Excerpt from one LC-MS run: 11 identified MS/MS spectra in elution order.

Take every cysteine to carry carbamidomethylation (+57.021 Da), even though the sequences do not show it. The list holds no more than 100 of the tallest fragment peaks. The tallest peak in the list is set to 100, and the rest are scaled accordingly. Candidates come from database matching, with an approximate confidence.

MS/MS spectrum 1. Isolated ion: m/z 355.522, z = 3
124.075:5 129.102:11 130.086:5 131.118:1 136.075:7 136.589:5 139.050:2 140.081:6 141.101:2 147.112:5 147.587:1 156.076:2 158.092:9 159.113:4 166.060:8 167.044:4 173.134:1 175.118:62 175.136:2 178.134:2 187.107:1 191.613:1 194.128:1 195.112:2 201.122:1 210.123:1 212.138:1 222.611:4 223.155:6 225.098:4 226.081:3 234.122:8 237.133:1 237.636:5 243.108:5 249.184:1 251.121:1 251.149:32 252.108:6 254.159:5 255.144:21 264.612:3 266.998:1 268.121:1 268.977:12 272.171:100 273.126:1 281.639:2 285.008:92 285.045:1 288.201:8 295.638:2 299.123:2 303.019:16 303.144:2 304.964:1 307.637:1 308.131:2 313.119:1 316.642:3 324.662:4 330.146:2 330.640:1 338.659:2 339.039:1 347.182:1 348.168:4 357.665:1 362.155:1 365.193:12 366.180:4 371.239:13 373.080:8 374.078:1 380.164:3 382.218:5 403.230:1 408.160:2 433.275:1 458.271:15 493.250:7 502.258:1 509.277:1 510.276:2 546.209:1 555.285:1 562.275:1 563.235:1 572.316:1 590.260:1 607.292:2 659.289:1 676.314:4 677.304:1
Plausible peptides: {"LHNQNSVPR": "99%"}
Monoisotopic mass: 1063.5523 Da | Bond coverage: 7 of 8 | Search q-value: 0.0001 | Species: Mus musculus
Peak labels: y1 at 175.118, y2 at 272.171, y2^2 at 136.589, y3 at 371.239, y4 at 458.271, y5 at 572.316, b2 at 251.149, b3 at 365.193, b4 at 493.250, b5 at 607.292, y1-NH3 at 158.092, y2-H2O at 254.159, y2-NH3 at 255.144, y5-NH3 at 555.285, b3-H2O at 347.182, b3-NH3 at 348.168, b5-NH3 at 590.260, b5-NH3^2 at 295.638, b6-H2O at 676.314, b6-NH3 at 677.304, b6-H2O^2 at 338.659, a2 at 223.155, internal SV-CO at 159.113, internal SV at 187.107, internal NQ at 243.108, internal HN at 252.108, internal HNQ at 380.164

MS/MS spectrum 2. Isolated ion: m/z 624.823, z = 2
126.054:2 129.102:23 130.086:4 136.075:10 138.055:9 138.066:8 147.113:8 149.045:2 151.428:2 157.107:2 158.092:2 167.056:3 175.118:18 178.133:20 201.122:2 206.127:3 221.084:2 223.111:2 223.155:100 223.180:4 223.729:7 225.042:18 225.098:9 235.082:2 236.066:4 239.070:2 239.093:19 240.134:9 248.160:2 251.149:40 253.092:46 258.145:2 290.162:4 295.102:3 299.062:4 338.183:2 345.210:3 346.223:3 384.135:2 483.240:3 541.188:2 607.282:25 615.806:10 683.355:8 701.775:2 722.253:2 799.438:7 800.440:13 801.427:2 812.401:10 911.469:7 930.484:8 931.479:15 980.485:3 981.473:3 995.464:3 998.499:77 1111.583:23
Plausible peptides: {"HISVESLHGNR": "99%"}
Monoisotopic mass: 1247.6371 Da | Bond coverage: 7 of 10 | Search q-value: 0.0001 | Species: Mus musculus
Peak labels: y1 at 175.118, y4 at 483.240, y6 at 683.355, y7 at 812.401, y8 at 911.469, y9 at 998.499, y10 at 1111.583, b2 at 251.149, b3 at 338.183, y1-H2O at 157.107, y1-NH3 at 158.092, y9-H2O at 980.485, y9-NH3 at 981.473, a2 at 223.155, internal IS at 201.122

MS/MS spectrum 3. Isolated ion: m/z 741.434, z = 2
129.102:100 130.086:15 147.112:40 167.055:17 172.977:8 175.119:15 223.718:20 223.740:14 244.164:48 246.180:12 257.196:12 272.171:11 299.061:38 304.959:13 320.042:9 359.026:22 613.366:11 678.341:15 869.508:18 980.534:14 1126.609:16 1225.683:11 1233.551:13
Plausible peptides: {"KKVEQPVGEGLAVK": "90%"}
Monoisotopic mass: 1480.8613 Da | Bond coverage: 5 of 13 | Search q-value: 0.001 | Species: Mus musculus
Peak labels: y1 at 147.112, y2 at 246.180, y9 at 869.508, y11 at 1126.609, y12 at 1225.683, b2 at 257.196, b5 at 613.366, y1-H2O at 129.102, y1-NH3 at 130.086, y10-NH3 at 980.534

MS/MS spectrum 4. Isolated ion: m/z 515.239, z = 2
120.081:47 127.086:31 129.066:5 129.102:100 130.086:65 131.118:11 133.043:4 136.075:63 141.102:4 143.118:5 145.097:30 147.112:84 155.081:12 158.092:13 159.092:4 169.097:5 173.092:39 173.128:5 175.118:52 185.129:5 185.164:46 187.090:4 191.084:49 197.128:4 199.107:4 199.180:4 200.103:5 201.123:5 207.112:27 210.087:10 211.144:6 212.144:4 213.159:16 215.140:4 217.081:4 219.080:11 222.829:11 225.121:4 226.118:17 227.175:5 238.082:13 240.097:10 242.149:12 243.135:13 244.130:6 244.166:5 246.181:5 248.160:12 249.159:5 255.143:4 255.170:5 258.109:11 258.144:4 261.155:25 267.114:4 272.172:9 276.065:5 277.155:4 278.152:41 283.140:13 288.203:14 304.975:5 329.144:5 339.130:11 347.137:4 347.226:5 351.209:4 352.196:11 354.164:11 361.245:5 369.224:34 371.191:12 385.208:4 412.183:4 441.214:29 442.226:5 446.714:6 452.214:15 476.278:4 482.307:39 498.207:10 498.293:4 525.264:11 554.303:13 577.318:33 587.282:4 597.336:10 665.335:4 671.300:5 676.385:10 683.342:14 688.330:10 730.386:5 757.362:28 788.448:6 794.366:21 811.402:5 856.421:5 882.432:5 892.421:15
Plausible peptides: {"M(ox)AQELYMK": "99%"}
Monoisotopic mass: 1028.4671 Da | Bond coverage: 7 of 7 | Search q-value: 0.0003 | Species: Mus musculus
Peak labels: y1 at 147.112, y2 at 278.152, y3 at 441.214, y4 at 554.303, y5 at 683.342, y6 at 811.402, y7 at 882.432, b2 at 219.080, b3 at 347.137, y1-H2O at 129.102, y1-NH3 at 130.086, y5-H2O at 665.335, y6-NH3 at 794.366, b2-CH4SO at 155.081, b3-CH4SO at 283.140, b4-CH4SO at 412.183, b5-CH4SO at 525.264, b6-CH4SO at 688.330, a2 at 191.084, internal AQE at 329.144, internal QEL at 371.191, internal AQEL at 442.226, Y immonium at 136.075

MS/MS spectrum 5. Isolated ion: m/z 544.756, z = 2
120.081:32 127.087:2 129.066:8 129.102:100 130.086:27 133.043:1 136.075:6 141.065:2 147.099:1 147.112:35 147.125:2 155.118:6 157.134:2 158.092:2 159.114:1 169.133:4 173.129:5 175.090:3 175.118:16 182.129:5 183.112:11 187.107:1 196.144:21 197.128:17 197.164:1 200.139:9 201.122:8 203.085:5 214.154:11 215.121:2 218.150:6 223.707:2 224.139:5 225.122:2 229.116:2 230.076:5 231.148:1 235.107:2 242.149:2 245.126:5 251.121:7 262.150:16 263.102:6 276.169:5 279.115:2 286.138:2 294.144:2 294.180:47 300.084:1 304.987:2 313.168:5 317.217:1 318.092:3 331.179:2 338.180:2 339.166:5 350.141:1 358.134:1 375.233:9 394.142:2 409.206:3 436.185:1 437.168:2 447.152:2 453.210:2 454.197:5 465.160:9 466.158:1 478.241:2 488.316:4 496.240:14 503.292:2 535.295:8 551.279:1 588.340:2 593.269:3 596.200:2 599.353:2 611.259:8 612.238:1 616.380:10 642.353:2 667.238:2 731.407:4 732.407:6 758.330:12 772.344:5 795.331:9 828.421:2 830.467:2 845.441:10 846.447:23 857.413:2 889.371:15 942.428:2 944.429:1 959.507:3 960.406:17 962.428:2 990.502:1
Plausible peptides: {"KAMFDSDFK": "99%"}
Monoisotopic mass: 1087.5008 Da | Bond coverage: 8 of 8 | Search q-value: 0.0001 | Species: Mus musculus
Peak labels: y1 at 147.112, y2 at 294.180, y3 at 409.206, y4 at 496.240, y5 at 611.259, y6 at 758.330, y7 at 889.371, y8 at 960.406, b2 at 200.139, b3 at 331.179, b4 at 478.241, b5 at 593.269, b7 at 795.331, y1-H2O at 129.102, y1-NH3 at 130.086, y2-H2O at 276.169, y7-H2O^2 at 436.185, b2-H2O at 182.129, b2-NH3 at 183.112, b3-H2O at 313.168, internal DSD at 318.092, internal MFD at 394.142, internal FDSD at 465.160, F immonium at 120.081

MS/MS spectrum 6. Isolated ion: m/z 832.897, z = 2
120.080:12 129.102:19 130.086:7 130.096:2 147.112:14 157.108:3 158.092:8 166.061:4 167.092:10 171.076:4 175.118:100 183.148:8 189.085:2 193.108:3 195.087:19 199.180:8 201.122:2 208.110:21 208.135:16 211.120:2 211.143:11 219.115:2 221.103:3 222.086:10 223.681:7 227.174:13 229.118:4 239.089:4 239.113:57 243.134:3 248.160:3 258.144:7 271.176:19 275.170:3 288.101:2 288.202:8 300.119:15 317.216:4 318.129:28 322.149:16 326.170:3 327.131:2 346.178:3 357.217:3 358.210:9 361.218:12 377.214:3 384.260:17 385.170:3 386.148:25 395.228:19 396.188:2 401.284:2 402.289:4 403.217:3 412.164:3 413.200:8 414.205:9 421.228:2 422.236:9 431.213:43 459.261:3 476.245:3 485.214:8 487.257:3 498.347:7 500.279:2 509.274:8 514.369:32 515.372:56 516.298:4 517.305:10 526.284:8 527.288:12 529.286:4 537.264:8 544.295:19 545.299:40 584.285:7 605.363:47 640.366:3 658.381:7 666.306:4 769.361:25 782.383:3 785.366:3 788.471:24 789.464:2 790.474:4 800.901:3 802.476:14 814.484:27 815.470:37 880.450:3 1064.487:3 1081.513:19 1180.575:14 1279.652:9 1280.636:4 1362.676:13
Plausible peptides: {"THM(ox)VVSNTLEDFQK": "99%"}
Monoisotopic mass: 1663.7876 Da | Bond coverage: 11 of 13 | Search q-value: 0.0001 | Species: Mus musculus
Peak labels: y1 at 147.112, y2 at 275.170, y3 at 422.236, y4 at 537.264, y5 at 666.306, y7 at 880.450, y9 at 1081.513, y10 at 1180.575, y11 at 1279.652, y13^2 at 782.383, b2 at 239.113, b3 at 386.148, b4 at 485.214, b5 at 584.285, b7 at 785.366, y1-H2O at 129.102, y1-NH3 at 130.086, y2-NH3 at 258.144, y9-NH3 at 1064.487, b2-H2O at 221.103, b3-CH4SO at 322.149, a2 at 211.120, prec-CH4SO^2 at 800.901, F immonium at 120.080

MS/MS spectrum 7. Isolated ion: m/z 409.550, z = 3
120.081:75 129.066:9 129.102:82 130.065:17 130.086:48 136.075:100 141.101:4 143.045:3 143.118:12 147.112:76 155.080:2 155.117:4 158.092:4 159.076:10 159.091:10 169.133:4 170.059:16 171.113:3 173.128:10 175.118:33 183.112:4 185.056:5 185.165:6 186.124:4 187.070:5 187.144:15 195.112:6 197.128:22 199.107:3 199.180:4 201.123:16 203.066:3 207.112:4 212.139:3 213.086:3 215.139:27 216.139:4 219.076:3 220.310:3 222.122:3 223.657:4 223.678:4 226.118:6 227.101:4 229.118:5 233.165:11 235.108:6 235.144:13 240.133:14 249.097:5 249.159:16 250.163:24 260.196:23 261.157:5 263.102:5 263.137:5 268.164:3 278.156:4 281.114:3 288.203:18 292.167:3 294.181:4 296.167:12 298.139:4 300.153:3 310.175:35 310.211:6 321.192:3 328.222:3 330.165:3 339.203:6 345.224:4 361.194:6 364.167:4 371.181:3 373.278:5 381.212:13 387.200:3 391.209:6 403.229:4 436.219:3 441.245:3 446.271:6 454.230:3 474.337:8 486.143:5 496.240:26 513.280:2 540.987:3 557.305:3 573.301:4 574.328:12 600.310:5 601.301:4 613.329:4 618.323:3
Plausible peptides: {"QKVDFIDAYK": "99%"}
Monoisotopic mass: 1225.6343 Da | Bond coverage: 5 of 9 | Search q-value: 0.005 | Species: Mus musculus
Peak labels: y1 at 147.112, y2 at 310.175, y3 at 381.212, y4 at 496.240, b5 at 618.323, y1-H2O at 129.102, y1-NH3 at 130.086, y2-H2O at 292.167, b2-NH3 at 240.133, b2-H2O^2 at 120.081, b3-NH3 at 339.203, b4-NH3 at 454.230, b5-H2O at 600.310, b5-NH3 at 601.301, internal IDA at 300.153, Y immonium at 136.075

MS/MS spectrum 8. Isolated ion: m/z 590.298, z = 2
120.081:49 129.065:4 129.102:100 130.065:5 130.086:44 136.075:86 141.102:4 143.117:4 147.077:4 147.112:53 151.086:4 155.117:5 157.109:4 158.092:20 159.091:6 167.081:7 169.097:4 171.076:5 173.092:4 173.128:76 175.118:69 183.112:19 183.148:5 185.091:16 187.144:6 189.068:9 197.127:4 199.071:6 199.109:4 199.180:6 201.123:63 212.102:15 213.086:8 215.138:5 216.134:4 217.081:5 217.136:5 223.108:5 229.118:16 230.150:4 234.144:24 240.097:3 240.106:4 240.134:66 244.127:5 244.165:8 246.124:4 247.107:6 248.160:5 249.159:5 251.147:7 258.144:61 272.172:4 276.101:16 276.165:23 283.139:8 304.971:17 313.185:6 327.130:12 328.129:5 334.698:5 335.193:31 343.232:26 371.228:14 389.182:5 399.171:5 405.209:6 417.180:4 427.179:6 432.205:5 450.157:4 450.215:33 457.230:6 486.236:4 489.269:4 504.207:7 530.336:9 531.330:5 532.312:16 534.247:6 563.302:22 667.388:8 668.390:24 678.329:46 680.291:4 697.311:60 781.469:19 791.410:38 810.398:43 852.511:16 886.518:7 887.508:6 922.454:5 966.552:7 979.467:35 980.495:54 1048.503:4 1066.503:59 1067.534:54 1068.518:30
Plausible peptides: {"ISGMIDLDTSK": "99%"}
Monoisotopic mass: 1178.5853 Da | Bond coverage: 10 of 10 | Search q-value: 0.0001 | Species: Mus musculus
Peak labels: y1 at 147.112, y2 at 234.144, y3 at 335.193, y4 at 450.215, y5 at 563.302, y6 at 678.329, y7 at 791.410, y8 at 922.454, y9 at 979.467, y10 at 1066.503, b2 at 201.123, b3 at 258.144, b4 at 389.182, y1-H2O at 129.102, y1-NH3 at 130.086, y2-H2O at 216.134, y4-H2O at 432.205, y10-H2O at 1048.503, b2-H2O at 183.112, b3-H2O at 240.134, a2 at 173.128, a3 at 230.150, internal SGM at 276.101, internal GMID at 417.180, internal IDLD at 457.230
Probably co-isolated: ISGLIYEETR [z=2] - y1 at 175.118, y2 at 276.165, b4 at 371.228, y3 at 405.209, y4 at 534.247, y5 at 697.311, y6 at 810.398, y8 at 980.495, y9 at 1067.534

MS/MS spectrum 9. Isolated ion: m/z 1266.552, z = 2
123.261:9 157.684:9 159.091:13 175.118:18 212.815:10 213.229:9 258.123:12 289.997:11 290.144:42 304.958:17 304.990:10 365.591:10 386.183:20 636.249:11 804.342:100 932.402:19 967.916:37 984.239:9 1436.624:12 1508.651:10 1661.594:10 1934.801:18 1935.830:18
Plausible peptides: {"WAQPDPMAQAGFYHQPASSGDDR": "90%"}
Monoisotopic mass: 2531.0924 Da | Bond coverage: 9 of 22 | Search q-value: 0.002 | Species: Mus musculus
Peak labels: y1 at 175.118, y2 at 290.144, y6 at 636.249, y8 at 804.342, y9 at 932.402, y13 at 1436.624, y18 at 1934.801, y18^2 at 967.916, b2 at 258.123, b3 at 386.183, W immonium at 159.091

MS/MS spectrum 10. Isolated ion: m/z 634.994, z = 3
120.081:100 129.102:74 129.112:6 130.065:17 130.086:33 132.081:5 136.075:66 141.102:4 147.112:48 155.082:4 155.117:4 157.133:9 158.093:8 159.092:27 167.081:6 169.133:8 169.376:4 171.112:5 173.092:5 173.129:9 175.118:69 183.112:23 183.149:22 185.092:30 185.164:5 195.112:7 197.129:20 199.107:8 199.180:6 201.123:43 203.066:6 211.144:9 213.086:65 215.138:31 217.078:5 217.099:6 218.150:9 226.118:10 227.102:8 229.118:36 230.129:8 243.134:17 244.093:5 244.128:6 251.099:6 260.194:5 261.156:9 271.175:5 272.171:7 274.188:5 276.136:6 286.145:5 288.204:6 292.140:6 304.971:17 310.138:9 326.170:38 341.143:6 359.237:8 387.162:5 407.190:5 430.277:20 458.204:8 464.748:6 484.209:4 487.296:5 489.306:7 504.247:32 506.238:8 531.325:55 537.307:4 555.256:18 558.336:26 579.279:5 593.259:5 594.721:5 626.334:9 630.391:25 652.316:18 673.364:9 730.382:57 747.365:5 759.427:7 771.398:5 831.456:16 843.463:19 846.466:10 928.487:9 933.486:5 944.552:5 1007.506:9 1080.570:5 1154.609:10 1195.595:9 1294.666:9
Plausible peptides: {"WAEAPPPPDVLGDAALQR": "99%"}
Monoisotopic mass: 1901.9636 Da | Bond coverage: 11 of 17 | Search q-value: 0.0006 | Species: Mus musculus
Peak labels: y1 at 175.118, y4 at 487.296, y5 at 558.336, y6 at 673.364, y7 at 730.382, y8 at 843.463, y11 at 1154.609, y12^2 at 626.334, b3 at 387.162, b4 at 458.204, b5 at 555.256, b6 at 652.316, y1-NH3 at 158.093, a2 at 230.129, R immonium at 129.112, W immonium at 159.092

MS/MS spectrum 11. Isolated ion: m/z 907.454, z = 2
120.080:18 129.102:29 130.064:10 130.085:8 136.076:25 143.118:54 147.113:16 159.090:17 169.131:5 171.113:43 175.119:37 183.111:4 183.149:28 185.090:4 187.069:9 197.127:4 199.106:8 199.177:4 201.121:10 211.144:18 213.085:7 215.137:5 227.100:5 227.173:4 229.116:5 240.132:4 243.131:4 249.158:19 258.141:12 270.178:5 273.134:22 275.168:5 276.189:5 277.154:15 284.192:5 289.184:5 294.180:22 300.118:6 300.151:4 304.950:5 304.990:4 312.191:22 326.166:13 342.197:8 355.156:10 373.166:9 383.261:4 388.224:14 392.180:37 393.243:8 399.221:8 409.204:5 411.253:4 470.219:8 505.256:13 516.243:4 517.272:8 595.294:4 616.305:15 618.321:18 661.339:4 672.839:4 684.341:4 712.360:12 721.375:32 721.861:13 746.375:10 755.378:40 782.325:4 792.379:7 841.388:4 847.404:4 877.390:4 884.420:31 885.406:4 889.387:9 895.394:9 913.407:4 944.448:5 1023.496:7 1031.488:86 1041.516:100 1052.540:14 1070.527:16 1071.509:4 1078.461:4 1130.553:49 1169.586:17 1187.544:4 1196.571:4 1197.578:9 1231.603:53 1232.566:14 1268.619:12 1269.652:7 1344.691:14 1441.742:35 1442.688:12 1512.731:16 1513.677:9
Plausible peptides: {"GISDPLTVFEHTEAAAR": "99%"}
Monoisotopic mass: 1812.9006 Da | Bond coverage: 13 of 16 | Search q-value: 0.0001 | Species: Mus musculus
Peak labels: y1 at 175.119, y4 at 388.224, y5 at 517.272, y6 at 618.321, y7 at 755.378, y8 at 884.420, y9 at 1031.488, y9^2 at 516.243, y10 at 1130.553, y11 at 1231.603, y11^2 at 616.305, y12 at 1344.691, y12^2 at 672.839, y13 at 1441.742, y13^2 at 721.375, b2 at 171.113, b3 at 258.141, b4 at 373.166, b5 at 470.219, y13-H2O^2 at 712.360, b3-H2O at 240.132, b4-H2O at 355.156, b10-H2O at 1041.516, a2 at 143.118, internal PL-CO at 183.149, internal DP-CO at 185.090, internal LT-H2O at 197.127, internal PL at 211.144, internal DP at 213.085, internal LT at 215.137, internal PLT-H2O at 294.180, internal SDP at 300.118, internal PLT at 312.191, F immonium at 120.080

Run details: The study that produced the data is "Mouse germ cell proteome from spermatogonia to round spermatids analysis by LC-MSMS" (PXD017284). Sample species: Mus musculus. Conditions of this sample: material: male germ cells; fraction: fraction 2. The proteins were cleaved with trypsin. Recorded with HCD fragmentation (instrument: Q Exactive HF).